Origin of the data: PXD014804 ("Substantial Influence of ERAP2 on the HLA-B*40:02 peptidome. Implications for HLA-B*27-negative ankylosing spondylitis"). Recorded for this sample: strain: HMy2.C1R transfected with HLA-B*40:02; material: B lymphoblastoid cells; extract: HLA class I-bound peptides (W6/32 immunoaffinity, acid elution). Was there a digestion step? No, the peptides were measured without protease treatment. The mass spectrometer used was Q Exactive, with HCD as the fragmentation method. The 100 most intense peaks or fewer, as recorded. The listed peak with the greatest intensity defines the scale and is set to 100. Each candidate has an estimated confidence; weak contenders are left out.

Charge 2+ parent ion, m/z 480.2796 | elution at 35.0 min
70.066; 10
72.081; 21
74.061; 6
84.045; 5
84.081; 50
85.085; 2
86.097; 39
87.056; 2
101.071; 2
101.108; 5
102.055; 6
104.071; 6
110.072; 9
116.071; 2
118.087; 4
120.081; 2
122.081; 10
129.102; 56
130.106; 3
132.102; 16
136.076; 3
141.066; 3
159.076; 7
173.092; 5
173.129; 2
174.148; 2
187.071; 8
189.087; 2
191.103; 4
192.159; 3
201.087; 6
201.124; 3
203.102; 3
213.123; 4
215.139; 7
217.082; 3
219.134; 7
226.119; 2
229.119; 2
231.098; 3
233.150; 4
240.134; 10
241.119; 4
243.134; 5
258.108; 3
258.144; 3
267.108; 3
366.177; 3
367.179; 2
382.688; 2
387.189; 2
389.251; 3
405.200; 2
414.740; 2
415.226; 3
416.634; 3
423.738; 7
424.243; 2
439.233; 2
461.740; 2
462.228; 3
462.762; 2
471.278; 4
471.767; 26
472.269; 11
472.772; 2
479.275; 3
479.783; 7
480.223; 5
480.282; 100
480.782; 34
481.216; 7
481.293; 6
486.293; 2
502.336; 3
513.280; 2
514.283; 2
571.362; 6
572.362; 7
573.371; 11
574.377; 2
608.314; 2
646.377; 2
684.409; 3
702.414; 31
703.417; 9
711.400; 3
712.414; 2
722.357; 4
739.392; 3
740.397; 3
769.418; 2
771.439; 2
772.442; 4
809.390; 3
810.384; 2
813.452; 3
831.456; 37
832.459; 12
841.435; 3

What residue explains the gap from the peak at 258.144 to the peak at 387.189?
The interval measures 129.045 and matches glutamate (E), residue mass 129.043.

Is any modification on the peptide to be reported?
No modifications to list.

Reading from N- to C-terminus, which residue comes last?
L/I, that is, leucine or isoleucine.

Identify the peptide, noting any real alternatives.
KEEAIRTL (99%)

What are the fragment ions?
[(132.102, "y1"), (233.150, "y2"), (389.251, "y3"), (502.336, "y4"), (573.371, "y5"), (702.414, "y6"), (831.456, "y7"), (258.144, "b2"), (387.189, "b3"), (215.139, "y2-H2O"), (684.409, "y6-H2O"), (813.452, "y7-H2O"), (240.134, "b2-H2O"), (241.119, "b2-NH3"), (101.108, "a1"), (471.278, "precursor-H2O++"), (471.767, "precursor-NH3++"), (480.282, "precursor++"), (74.061, "imm. T"), (84.045, "imm. E-H2O"), (84.081, "imm. K-NH3"), (86.097, "imm. L/I"), (102.055, "imm. E"), (85.085, "imm. K-NH3 isotope"), (472.269, "precursor-NH3++ isotope"), (472.772, "precursor-NH3++ 2nd isotope"), (480.782, "precursor++ isotope"), (574.377, "y5 isotope"), (703.417, "y6 isotope"), (832.459, "y7 isotope")]

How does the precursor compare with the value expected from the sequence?
The mass error is -0.1 ppm, as the calculated m/z is 480.2796.

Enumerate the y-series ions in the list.
y1, y2, y3, y4, y5, y6 and y7.